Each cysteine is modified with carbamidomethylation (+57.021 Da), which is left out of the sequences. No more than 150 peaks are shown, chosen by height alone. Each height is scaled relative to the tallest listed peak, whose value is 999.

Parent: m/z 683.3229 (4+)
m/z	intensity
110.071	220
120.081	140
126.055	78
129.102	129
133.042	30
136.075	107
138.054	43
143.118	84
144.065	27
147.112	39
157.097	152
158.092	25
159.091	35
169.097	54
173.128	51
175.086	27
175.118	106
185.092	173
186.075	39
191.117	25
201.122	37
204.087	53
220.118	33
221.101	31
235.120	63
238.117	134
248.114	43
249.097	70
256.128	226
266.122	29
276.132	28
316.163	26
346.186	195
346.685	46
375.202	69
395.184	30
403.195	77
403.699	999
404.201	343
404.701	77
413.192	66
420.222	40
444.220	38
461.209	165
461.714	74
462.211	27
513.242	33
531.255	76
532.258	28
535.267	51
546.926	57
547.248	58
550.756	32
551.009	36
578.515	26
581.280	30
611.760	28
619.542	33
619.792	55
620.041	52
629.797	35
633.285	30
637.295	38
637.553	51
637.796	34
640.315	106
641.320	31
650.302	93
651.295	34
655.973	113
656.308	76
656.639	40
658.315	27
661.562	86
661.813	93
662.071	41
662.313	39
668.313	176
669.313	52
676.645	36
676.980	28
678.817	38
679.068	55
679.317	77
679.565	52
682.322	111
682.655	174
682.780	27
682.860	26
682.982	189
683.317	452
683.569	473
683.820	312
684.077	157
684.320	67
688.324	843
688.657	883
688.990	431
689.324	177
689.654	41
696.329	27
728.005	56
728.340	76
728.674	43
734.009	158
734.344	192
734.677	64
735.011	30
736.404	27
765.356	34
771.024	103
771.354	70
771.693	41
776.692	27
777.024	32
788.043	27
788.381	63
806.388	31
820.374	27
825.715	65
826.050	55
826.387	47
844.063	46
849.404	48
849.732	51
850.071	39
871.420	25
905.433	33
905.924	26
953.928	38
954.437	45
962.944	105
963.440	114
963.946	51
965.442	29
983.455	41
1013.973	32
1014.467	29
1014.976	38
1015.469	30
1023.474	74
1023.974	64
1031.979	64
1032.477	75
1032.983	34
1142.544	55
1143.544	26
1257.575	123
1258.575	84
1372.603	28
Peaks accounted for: 175.118 y1, 535.267 y4, 346.186 y5^2, 806.388 y6, 403.699 y6^2, 461.209 y7^2, 611.760 y10^2, 546.926 y13^3, 983.455 y16^2, 655.973 y16^3, 1031.979 y17^2, 688.324 y17^3, 734.009 y18^3, 776.692 y19^3, 825.715 y20^3, 619.542 y20^4, 849.404 y21^3, 637.295 y21^4, 661.562 y22^4, 185.092 b2, 256.128 b3, 403.195 b4, 531.255 b5, 668.313 b6, 765.356 b7, 905.433 b16^2, 962.944 b17^2, 158.092 y1-NH3, 788.381 y6-H2O, 395.184 y6-NH3^2, 1023.474 y17-NH3^2, 238.117 b3-H2O, 513.242 b5-H2O, 650.302 b6-H2O, 651.295 b6-NH3, 953.928 b17-H2O^2, 157.097 a2, 375.202 a4, 640.315 a6, 678.817 p-H2O^4, 679.068 p-NH3^4, 683.317 p^4, 169.097 int PA, 173.128 int TV-CO, 201.122 int TV, 235.120 int HP, 266.122 int QH, 276.132 int FQ, 316.163 int PAF, 413.192 int FQH, 444.220 int PAFQ, 581.280 int PAFQH, 110.071 imm(H), 120.081 imm(F), 133.042 imm(C(cam)), 346.685 y5^2 iso1, 404.201 y6^2 iso1, 404.701 y6^2 iso2, 461.714 y7^2 iso1, 462.211 y7^2 iso2, 532.258 b5 iso1, 619.792 y20^4 iso1, 620.041 y20^4 iso2, 641.320 a6 iso1, 656.308 y16^3 iso1, 656.639 y16^3 iso2, 661.813 y22^4 iso1, 669.313 b6 iso1, 679.317 p-NH3^4 iso1, 679.565 p-NH3^4 iso2, 683.569 p^4 iso1, 683.820 p^4 iso2, 684.077 p^4 iso3, 688.657 y17^3 iso1, 688.990 y17^3 iso2, 689.324 y17^3 iso3, 734.344 y18^3 iso1, 734.677 y18^3 iso2, 735.011 y18^3 iso3, 777.024 y19^3 iso1, 826.050 y20^3 iso1, 826.387 y20^3 iso2, 849.732 y21^3 iso1, 850.071 y21^3 iso2, 954.437 b17-H2O^2 iso1, 963.440 b17^2 iso1, 963.946 b17^2 iso2, 1023.974 y17-NH3^2 iso1, 1032.477 y17^2 iso1, 1032.983 y17^2 iso2
Possible sequences: {"SPAFQHPPTEFIREGDDDRTVCR": "99%"}
Explained intensity: 78% | Bonds covered: 14 of 22 | Source protein: Clusterin (CLU, P10909) | Species: Homo sapiens

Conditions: The sample was sourced from Homo sapiens. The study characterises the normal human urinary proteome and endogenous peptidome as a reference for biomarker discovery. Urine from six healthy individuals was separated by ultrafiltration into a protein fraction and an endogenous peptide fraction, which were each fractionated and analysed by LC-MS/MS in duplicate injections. Sample conditions: material: urine; clinical group: healthy; extract: protein fraction (ultrafiltration retentate, digested); fraction: fraction 7-9; method: LC-MS/MS, Q Exactive. How were the ions fragmented? By HCD.